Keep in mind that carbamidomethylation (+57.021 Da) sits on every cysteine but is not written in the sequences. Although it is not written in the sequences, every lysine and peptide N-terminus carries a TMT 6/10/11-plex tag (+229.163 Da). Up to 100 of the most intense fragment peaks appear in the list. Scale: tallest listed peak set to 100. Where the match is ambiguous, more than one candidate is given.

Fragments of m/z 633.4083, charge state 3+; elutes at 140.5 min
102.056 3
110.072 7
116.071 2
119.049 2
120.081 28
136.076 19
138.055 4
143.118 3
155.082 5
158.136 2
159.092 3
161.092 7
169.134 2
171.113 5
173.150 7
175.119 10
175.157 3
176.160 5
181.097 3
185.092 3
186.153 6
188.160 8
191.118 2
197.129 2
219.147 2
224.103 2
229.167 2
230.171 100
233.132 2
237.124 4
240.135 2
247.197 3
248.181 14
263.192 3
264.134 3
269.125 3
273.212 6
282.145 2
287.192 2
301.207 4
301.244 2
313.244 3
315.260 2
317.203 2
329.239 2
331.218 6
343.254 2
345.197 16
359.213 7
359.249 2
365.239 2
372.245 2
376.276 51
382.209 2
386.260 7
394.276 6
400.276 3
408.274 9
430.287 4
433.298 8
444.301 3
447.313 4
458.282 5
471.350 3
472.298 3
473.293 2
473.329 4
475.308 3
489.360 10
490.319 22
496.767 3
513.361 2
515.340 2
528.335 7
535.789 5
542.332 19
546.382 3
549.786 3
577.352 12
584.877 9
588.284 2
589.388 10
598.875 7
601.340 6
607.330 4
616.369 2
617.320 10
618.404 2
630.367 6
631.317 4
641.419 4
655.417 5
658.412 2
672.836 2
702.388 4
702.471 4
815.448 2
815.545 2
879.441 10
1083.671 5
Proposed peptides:
1. DLKPGNLLVNK - confident
Elemental formula: C78[13C]12H155N18[15N]3O22
Calculated monoisotopic mass: 1897.1969 Da
Intensity explained: 41%
Cleavages seen: 8 of 10
Assignments: 376.276 (y1 +K), 490.319 (y2 +N), 589.388 (y3 +V), 702.471 (y4 +L), 345.197 (b1 +D), 458.282 (b2 +L), 815.545 (b3 +K), 408.274 (b3 2+), 542.332 (b6 2+ +PGN), 598.875 (b7 2+ +L), 655.417 (b8 2+ +L), 359.249 (y1-NH3), 473.293 (y2-NH3), 317.203 (a1), 430.287 (a2), 269.125 (int(PGN)), 382.209 (int(PGNL)), 230.171 (whole tag)

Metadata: Taxonomy: Emiliania huxleyi. Digestion: trypsin. Instrument and fragmentation method: Q Exactive HF, HCD.